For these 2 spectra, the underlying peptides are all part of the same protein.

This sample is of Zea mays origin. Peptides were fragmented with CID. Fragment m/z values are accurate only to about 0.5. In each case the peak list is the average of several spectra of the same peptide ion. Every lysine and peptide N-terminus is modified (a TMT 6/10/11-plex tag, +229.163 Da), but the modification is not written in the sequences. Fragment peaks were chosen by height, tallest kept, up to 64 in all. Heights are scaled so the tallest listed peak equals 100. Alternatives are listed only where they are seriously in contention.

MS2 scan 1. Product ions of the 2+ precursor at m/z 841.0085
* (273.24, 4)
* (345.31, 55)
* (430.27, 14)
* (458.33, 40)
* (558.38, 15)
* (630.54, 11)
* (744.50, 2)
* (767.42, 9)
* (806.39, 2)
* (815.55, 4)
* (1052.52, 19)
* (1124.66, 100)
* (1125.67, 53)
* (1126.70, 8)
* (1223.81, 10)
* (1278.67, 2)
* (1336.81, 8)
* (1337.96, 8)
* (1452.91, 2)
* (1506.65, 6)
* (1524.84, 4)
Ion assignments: 744.50 = y6, 815.55 = y7 +A, 1124.66 = y10 +PIV, 1223.81 = y11 +V, 1336.81 = y12 +L, 345.31 = b1 +D, 458.33 = b2 +L, 767.42 = b5 +VPI, 1052.52 = b8 +VAD, 1278.67 = b10 +LL, 1506.65 = b12 +VE, 430.27 = a2, 1125.67 = y10 isotope
Likeliest peptide: DLVPIVADLLVER
Estimated confidence: confident
Runners-up: nothing close

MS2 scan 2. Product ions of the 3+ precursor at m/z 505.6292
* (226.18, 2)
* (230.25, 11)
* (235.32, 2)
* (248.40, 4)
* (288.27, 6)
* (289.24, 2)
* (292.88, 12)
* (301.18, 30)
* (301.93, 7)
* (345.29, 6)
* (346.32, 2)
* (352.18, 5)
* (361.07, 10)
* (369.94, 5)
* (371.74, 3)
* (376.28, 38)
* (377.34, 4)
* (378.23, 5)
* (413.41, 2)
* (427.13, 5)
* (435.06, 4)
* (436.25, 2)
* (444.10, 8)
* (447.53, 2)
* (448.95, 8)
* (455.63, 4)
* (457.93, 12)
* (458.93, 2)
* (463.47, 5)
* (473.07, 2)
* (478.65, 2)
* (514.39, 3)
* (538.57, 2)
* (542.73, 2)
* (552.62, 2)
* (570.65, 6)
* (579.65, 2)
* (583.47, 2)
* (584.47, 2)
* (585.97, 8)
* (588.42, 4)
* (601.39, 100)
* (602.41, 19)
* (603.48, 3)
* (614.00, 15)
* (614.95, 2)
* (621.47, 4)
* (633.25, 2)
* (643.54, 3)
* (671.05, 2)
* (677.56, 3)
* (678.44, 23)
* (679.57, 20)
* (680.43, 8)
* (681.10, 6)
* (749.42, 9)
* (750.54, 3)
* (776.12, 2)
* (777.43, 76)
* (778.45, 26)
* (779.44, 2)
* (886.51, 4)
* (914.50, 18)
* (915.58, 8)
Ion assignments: 376.28 = y1 +K, 601.39 = y3 +PQ, 301.18 = y3 2+, 369.94 = y4 2+ +H, 585.97 = y8 2+, 345.29 = b1 +D, 621.47 = b3 +YL, 678.44 = b4 +G, 777.43 = b5 +V, 914.50 = b6 +H, 457.93 = b6 2+, 749.42 = a5, 377.34 = y1 isotope, 602.41 = y3 isotope, 778.45 = b5 isotope, 915.58 = b6 isotope
Likeliest peptide: DYLGVHPQK
Estimated confidence: confident
Runners-up: nothing close

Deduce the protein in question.
Ferredoxin--nitrite reductase, chloroplastic (NIR, P17847).

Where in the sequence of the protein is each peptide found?
DYLGVHPQK (357-365), DLVPIVADLLVER (544-556).

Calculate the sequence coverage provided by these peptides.
The peptides include 22 of the 569 residues of the protein (4%).